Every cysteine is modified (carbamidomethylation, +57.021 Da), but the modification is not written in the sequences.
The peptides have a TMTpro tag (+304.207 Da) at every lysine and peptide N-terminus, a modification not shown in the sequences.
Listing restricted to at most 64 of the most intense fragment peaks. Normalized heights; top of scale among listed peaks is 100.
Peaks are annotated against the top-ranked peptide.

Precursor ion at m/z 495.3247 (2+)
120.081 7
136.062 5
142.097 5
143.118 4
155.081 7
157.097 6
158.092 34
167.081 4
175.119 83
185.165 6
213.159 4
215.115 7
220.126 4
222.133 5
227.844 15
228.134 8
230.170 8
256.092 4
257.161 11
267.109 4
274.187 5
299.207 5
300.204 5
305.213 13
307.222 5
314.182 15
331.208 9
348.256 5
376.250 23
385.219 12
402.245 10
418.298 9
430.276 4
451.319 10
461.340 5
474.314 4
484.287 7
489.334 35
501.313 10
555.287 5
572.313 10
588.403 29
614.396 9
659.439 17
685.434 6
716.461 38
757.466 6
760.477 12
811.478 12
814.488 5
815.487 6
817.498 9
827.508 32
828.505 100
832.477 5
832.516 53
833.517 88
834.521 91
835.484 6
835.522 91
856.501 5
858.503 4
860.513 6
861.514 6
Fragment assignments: y1 = 175.12 | b5 = 716.46 | b2 = 489.33 | y1-NH3 = 158.09 | b3 = 588.40 | b1 = 376.25 | b4 = 659.44 | y3-NH3 = 314.18 | intact tag = 305.21 | y4-NH3 = 385.22 | y2-NH3 = 257.16 | y4 = 402.25 | y5 = 501.31 | y3 = 331.21 | y6 = 614.40 | internal-VAG = 228.13 | y5-NH3 = 484.29 | a1 = 348.26 | a2 = 461.34 | y2 = 274.19
Best match: ALVAGVR
Confidence in the match: very strong, 99%
Modifications: only the fixed ones
Chemical formula: C38[13C]7H81N11[15N]2O11
Calculated mass: 988.6354 Da
Error: -0.6 ppm
Intensity explained: 35%
From protein: Mevalonate kinase (MVK, Q03426)
Residues: 245-251
Species: Homo sapiens
Observed mass: 988.635 Da
Order taken from the database: none

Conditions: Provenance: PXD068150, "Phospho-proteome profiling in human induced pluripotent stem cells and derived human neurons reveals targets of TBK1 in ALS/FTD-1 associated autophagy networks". Species of origin: Homo sapiens. Experimental condition: method: TMTpro 18-plex, Orbitrap HCD MS2. Proteins were digested with trypsin. Frag. method: HCD.